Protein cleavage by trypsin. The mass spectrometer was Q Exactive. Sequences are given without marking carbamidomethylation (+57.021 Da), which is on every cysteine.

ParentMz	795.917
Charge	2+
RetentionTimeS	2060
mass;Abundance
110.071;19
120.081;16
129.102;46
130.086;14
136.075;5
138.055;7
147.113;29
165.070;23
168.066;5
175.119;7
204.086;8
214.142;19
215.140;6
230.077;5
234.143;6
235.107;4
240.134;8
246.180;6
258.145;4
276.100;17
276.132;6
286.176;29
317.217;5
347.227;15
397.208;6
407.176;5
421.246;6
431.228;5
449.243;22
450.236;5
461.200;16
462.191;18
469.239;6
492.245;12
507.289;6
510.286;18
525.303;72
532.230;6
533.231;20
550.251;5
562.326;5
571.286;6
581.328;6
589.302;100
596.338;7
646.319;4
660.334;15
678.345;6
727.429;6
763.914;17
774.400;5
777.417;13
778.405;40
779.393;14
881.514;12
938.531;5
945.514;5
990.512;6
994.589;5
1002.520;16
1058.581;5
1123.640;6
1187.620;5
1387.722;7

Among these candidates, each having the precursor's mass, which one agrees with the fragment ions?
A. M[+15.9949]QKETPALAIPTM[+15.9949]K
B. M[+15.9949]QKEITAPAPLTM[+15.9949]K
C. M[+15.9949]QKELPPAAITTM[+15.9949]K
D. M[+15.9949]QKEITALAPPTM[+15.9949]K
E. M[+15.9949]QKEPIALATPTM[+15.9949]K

Option D, M[+15.9949]QKEITALAPPTM[+15.9949]K. The counts of b and y ions that match are 6 for A, 7 for B, 7 for C, 11 for D and 7 for E.

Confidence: confident
Peak annotations: y1-H2O 129.102 | y1-NH3 130.086 | y1 147.113 | b2 276.100 | internal-ITA 286.176 | b4-CH4SO 469.239 | y4 492.245 | y5-CH4SO 525.303 | b4 533.231 | y5-H2O 571.286 | y5 589.302 | y6-CH4SO 596.338 | b5 646.319 | y6 660.334 | parent-CH4SO²⁺ 763.914 | b9-CH4SO 938.531 | y9 945.514 | y10-CH4SO 994.589 | b9 1002.520 | y10 1058.581 | y11 1187.620